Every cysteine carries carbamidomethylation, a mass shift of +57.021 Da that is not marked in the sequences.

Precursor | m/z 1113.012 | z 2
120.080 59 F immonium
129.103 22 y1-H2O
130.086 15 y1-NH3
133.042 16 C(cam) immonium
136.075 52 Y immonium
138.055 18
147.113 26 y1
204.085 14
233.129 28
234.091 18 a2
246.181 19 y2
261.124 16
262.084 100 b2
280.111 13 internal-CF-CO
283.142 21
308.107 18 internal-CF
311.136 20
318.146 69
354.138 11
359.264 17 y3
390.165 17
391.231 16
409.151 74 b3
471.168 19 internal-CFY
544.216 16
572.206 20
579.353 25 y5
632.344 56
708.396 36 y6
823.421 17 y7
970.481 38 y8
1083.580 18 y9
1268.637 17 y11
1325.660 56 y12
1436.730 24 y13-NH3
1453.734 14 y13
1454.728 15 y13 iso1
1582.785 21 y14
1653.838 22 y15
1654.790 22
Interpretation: TCFYAEQGGQIFDEGYLVK (99%)
PTMs: only the fixed ones
Matched intensity: 69%
Backbone bonds with an ion: 15 of 18
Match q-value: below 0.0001

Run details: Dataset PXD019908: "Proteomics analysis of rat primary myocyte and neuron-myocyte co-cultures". Sample source (organism): Rattus norvegicus. The proteins had been digested by trypsin. The instrument used was Q Exactive.